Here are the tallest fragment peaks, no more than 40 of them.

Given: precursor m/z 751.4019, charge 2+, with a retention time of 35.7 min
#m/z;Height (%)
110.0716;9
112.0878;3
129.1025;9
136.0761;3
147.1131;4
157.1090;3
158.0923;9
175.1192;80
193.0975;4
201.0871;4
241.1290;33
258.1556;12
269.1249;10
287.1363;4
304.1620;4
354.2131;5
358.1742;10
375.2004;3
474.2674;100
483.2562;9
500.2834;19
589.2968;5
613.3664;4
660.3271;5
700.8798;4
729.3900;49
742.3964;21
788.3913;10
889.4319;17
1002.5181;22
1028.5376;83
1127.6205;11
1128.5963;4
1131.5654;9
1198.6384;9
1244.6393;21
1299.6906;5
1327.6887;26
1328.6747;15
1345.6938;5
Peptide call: TRLELTQADVAER - firm
PTMs: none
Elemental formula: C62H108N20O23
Calculated monoisotopic mass: 1500.7896 Da
Precursor mass error: -0.2 ppm
Intensity explained: 83%
Cleavages seen: 12 of 12
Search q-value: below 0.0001
Organism: Myxococcus xanthus
Neutral mass: 1500.789 Da
Matched peaks:
- 112.0878: R-NH3 immonium
- 157.1090: y1-H2O
- 158.0923: y1-NH3
- 175.1192: y1
- 201.0871: AE internal
- 241.1290: b2-NH3
- 258.1556: b2
- 287.1363: y2-NH3
- 304.1620: y2
- 354.2131: b3-NH3
- 358.1742: y3-NH3
- 375.2004: y3
- 474.2674: y4
- 483.2562: b4-NH3
- 500.2834: b4
- 589.2968: y5
- 613.3664: b5
- 660.3271: y6
- 700.8798: y12²⁺
- 742.3964: prec-H2O²⁺
- 788.3913: y7
- 889.4319: y8
- 1002.5181: y9
- 1028.5376: b9
- 1127.6205: b10
- 1131.5654: y10
- 1198.6384: b11
- 1244.6393: y11
- 1299.6906: a12
- 1327.6887: b12

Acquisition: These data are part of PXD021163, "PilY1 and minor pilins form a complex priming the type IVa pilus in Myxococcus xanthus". The sample comes from Myxococcus xanthus DK 1622. The sample: strain: DK1622 derivative. Protease: trypsin. Data acquired on Q Exactive.